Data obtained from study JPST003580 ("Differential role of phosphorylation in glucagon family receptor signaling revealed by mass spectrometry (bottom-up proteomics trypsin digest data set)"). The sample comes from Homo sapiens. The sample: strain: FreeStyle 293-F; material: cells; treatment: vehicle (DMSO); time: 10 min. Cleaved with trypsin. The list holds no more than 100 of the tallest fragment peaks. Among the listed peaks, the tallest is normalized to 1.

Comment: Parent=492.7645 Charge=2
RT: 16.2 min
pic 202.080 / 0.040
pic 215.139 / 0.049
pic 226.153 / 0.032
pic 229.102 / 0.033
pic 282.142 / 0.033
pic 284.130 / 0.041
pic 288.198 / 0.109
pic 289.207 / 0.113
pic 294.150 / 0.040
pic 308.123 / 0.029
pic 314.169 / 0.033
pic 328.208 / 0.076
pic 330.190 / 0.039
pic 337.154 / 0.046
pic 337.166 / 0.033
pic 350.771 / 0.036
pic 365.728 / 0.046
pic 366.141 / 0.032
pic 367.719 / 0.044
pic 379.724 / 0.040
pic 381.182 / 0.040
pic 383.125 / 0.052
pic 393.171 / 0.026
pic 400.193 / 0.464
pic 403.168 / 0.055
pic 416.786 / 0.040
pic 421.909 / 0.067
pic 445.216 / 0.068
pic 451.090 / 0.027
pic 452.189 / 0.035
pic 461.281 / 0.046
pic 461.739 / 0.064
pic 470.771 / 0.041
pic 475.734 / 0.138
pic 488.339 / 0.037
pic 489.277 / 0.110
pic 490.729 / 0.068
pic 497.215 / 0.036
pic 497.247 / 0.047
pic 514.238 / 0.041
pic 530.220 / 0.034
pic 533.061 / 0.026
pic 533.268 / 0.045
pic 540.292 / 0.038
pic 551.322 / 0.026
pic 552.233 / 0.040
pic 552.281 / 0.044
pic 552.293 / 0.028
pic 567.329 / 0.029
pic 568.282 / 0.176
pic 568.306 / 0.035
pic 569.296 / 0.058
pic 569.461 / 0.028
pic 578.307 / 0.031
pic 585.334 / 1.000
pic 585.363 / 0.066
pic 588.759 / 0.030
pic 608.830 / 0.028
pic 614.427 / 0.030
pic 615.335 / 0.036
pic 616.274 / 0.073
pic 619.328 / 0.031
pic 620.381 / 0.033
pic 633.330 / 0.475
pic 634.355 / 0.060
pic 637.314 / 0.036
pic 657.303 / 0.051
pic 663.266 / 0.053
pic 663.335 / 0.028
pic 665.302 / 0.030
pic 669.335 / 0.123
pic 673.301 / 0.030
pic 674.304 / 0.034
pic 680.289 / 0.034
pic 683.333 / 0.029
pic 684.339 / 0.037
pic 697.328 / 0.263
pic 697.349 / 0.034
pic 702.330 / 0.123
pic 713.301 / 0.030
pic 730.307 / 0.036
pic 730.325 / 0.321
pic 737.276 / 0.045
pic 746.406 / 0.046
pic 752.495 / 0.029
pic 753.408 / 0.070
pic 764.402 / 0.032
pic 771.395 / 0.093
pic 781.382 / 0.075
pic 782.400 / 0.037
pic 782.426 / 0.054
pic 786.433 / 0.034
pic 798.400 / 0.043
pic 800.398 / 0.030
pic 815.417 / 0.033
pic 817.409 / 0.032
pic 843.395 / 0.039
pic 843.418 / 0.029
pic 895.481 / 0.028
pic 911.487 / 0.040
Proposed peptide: (+57.02)-RADPAELR
Match confidence: 70%
Close rivals: none
Neutral mass: 983.514 Da
Peak identities: 288.198 [y(2)] | 314.169 [int. AEL] | 400.193 [b(3)] | 497.247 [b(4)] | 567.329 [y(5)-H2O] | 568.282 [b(5)] | 568.306 [y(5)-NH3] | 585.334 [y(5)] | 680.289 [b(6)-NH3] | 683.333 [y(6)-NH3] | 697.328 [b(6)] | 771.395 [y(7)]